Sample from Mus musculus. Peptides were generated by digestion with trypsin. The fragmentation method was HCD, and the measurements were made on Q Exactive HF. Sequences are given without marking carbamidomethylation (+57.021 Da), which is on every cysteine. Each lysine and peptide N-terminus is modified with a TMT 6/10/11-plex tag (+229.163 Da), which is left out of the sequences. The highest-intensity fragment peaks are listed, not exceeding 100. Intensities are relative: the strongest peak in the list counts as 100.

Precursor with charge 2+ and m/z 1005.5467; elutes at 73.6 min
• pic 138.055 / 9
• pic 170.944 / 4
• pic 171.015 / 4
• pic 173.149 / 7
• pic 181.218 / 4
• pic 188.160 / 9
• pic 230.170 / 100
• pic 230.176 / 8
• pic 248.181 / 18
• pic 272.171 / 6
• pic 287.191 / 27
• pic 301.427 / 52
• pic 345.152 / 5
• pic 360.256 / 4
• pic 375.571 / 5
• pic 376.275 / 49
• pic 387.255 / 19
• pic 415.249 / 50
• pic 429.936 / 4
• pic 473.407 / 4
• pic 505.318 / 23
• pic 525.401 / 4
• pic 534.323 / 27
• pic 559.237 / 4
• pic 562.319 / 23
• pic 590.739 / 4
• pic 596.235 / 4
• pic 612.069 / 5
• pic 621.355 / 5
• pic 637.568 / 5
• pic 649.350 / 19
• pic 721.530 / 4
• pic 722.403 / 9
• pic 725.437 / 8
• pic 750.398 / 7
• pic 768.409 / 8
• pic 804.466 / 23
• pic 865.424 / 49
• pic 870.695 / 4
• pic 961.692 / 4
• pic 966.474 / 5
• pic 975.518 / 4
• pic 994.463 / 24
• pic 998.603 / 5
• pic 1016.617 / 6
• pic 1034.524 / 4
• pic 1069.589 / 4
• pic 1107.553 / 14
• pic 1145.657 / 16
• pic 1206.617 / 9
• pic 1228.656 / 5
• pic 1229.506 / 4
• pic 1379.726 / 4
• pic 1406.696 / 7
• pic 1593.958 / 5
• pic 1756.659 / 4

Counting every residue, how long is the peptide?
The peptide is 14 residues long.

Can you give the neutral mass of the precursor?
It is 2009.079 Da, since (m/z − 1.00728) × 2 gives that value.

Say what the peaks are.
376.275  y1 +K
505.318  y2 +E
804.466  y5 +AEV
1016.617  y7 +LV
1145.657  y8 +E
287.191  b1 +G
415.249  b2 +Q
562.319  b3 +F
649.350  b4 +S
750.398  b5 +T
865.424  b6 +D
994.463  b7 +E
1107.553  b8 +L
1206.617  b9 +V
1406.696  b11 +AE
998.603  y7-H2O
387.255  a2
534.323  a3
621.355  a4
722.403  a5
966.474  a7
230.170  cleaved tag

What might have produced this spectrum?
GQFSTDELVAEVEK, 99%

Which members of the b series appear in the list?
b1, b2, b3, b4, b5, b6, b7, b8, b9 and b11.